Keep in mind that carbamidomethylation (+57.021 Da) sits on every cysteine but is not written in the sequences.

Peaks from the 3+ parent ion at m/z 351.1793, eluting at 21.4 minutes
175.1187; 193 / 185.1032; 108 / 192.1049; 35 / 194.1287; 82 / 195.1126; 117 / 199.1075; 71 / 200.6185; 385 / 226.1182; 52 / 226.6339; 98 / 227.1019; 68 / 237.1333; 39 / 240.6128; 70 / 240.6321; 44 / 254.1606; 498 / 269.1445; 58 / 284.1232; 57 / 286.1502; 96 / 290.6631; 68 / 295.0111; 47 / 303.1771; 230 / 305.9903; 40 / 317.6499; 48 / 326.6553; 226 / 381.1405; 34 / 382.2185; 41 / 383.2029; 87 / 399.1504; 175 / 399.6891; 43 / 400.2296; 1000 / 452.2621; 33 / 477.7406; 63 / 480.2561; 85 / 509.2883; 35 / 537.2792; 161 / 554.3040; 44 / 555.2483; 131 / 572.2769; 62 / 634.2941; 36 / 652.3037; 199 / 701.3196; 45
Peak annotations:
175.1187: y1+
192.1049: y3-NH3++
199.1075: PE-CO internal
200.6185: y3++
226.1182: PQ internal
227.1019: PE internal
237.1333: b2-NH3+
240.6321: b4++
254.1606: b2+
269.1445: b5++
284.1232: PEG internal
286.1502: y2-NH3+
303.1771: y2+
317.6499: b6-H2O++
326.6553: b6++
382.2185: y3-H2O+
383.2029: y3-NH3+
399.1504: PEGD internal
399.6891: y7++
400.2296: y3+
452.2621: a4+
477.7406: y8++
480.2561: b4+
537.2792: b5+
555.2483: y5-NH3+
572.2769: y5+
634.2941: b6-H2O+
652.3037: b6+
701.3196: y6+
Putative peptide: PRPEGDPQR
ID confidence: firm, 99%
Molecular formula: C43H70N16O15
Organism: Homo sapiens

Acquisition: In terms of species, the sample is from Homo sapiens. Fragmentation: HCD.